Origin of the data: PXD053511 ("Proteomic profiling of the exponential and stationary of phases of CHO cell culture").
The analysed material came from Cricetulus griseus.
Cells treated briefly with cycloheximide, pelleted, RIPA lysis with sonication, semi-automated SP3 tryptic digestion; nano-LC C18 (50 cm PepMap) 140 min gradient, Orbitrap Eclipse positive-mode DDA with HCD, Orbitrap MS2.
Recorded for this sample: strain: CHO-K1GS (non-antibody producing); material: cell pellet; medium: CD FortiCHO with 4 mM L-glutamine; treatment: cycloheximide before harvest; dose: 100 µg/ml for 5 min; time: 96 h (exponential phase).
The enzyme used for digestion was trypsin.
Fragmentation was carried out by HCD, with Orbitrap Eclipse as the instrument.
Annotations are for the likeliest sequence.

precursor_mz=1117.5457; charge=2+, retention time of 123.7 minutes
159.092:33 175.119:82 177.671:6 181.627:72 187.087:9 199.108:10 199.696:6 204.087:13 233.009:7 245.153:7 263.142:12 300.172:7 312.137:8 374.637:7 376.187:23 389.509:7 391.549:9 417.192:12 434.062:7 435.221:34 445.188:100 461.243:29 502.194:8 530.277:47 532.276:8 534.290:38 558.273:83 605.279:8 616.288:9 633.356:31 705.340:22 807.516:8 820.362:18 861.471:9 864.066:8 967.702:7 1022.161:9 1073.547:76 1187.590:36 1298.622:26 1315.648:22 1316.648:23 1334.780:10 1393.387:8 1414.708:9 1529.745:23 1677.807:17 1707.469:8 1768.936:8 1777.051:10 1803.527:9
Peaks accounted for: 435.221 y4, 534.290 y5 +V, 633.356 y6 +V, 861.471 y8 +EV, 1073.547 y10 +PD, 1187.590 y11 +N, 1315.648 y12 +Q, 1414.708 y13 +V, 1529.745 y14 +D, 445.188 b3 +[-17.0265]-QFW, 558.273 b4 +I, 705.340 b5 +F, 820.362 b6 +D, 1298.622 y12-NH3, 417.192 a3, 530.277 a4, 300.172 int. WI, 376.187 int. IFD, 159.092 W immonium, 1316.648 y12 iso1
Leading candidate: [-17.0265]-QFWIFDVQNPDEVVVNSSK (prob. 99%)
Modifications: cyclisation to pyroglutamate on the N-terminus
Molecular formula: C103H148N24O32
Backbone bonds with an ion: 11 of 18
Neutral mass: 2233.077 Da
Residues the ladder does not order: Q1-W3, P10-D11, E12-V13, N16-K19